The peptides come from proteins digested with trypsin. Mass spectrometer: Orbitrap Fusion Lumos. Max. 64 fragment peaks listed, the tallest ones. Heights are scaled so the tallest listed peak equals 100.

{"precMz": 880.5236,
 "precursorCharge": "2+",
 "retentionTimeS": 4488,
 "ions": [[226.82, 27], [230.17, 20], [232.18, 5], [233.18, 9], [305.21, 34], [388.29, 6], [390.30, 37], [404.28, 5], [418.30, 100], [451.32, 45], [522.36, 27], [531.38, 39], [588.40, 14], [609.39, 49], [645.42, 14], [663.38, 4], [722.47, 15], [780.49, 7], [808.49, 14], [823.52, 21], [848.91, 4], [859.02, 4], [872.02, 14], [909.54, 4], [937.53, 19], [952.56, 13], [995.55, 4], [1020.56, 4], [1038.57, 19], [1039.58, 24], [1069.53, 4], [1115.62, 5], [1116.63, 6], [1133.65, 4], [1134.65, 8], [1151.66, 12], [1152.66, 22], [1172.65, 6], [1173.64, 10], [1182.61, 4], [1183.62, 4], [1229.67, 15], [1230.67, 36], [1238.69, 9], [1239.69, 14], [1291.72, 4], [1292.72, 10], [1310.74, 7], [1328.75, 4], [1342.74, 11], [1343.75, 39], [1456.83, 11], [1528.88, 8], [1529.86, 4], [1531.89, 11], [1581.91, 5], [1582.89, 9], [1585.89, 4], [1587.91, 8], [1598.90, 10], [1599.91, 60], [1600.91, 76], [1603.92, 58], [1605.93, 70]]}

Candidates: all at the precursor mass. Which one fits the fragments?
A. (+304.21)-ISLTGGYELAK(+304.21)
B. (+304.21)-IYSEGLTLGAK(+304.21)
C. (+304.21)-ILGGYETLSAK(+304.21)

C; (+304.21)-ILGGYETLSAK(+304.21).

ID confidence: firm, 99%
Marked peaks: 451.32 -> y1, 522.36 -> y2, 609.39 -> y3, 722.47 -> y4, 823.52 -> y5, 952.56 -> y6, 1115.62 -> y7, 1172.65 -> y8, 1229.67 -> y9, 1342.74 -> y10, 418.30 -> b1, 531.38 -> b2, 588.40 -> b3, 645.42 -> b4, 808.49 -> b5, 937.53 -> b6, 1038.57 -> b7, 1151.66 -> b8, 1238.69 -> b9, 1020.56 -> b7-H2O, 1133.65 -> b8-H2O, 1291.72 -> b10-H2O, 390.30 -> a1, 780.49 -> a5, 909.54 -> a6, 305.21 -> whole tag, 1039.58 -> b7 13C, 1116.63 -> y7 13C